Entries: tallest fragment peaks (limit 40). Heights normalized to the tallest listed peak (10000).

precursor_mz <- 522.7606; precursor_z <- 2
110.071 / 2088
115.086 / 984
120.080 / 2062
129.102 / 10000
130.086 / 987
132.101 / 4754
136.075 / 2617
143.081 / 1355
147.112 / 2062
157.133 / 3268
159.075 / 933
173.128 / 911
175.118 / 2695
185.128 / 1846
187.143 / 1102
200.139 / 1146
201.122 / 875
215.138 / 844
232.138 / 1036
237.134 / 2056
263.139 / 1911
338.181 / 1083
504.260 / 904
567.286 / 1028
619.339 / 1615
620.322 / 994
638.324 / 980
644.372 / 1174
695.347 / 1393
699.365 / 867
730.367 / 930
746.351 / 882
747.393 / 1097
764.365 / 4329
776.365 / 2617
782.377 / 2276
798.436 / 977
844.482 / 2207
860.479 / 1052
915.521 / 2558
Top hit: VHTQTAGSML, near certain, 99%
Modifications: none | Mass error: -0.3 ppm | Explained intensity: 29% | Cleavages seen: 7 of 9 | Measured neutral mass: 1043.507 Da | Peptide ends: one end was not made by the enzyme
Peak assignments: 132.10 [y1], 764.37 [b8-18], 782.38 [b8], 110.07 [imm H], 237.13 [b2], 263.14 [y2], 695.35 [b7], 338.18 [b3], 567.29 [b5], 638.32 [b6]

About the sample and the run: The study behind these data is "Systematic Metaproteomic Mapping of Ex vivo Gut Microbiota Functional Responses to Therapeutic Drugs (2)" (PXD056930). Sample details: organism: human gut metagenome; material: feces (ex vivo cultured gut microbiota). Proteins were cut into peptides with trypsin. Spectra were acquired by HCD fragmentation; the instrument was Orbitrap Exploris 480.